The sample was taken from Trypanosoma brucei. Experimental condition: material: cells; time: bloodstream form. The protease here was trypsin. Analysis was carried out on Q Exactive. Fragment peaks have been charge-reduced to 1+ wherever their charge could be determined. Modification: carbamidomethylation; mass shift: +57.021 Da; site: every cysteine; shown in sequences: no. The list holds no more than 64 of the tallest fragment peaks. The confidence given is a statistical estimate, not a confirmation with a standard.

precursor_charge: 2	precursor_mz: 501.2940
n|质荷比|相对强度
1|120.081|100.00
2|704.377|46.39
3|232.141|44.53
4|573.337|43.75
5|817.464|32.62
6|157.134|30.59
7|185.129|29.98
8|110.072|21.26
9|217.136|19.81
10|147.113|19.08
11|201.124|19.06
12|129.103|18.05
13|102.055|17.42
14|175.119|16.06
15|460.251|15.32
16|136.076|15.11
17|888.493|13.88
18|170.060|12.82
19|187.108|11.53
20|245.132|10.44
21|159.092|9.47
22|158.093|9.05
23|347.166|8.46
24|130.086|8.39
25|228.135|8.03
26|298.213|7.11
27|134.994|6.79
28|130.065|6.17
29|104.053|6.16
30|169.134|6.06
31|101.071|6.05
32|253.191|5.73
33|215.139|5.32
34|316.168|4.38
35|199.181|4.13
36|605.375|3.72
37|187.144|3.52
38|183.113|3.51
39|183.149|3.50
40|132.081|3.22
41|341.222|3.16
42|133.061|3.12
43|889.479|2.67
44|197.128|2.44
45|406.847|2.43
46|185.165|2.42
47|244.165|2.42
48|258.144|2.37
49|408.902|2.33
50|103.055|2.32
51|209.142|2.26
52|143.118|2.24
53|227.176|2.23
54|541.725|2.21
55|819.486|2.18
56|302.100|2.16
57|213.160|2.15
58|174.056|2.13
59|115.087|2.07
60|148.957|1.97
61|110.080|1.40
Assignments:
104.053	imm(M)
157.134	a2
158.093	y1-NH3
175.119	y1
185.129	b2
199.181	internal LL-CO
217.136	internal IM-CO
227.176	internal LL
232.141	y2
245.132	internal IM
298.213	b3
316.168	internal AIM
347.166	y3
460.251	y4
573.337	y5
704.377	y6
817.464	y7
888.493	y8
What it could be: {"LAIMLLDGR": 0.99}
Mods: none; Elemental formula: C44H80N12O12S; Calculated mass: 1000.5739 Da; Intensity explained: 49%; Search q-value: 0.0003; Protein: ATP-dependent Clp protease subunit, heat shock protein 78 (HSP78), putative (10C8.315, Q587G1); Order not fixed by the main ion series: none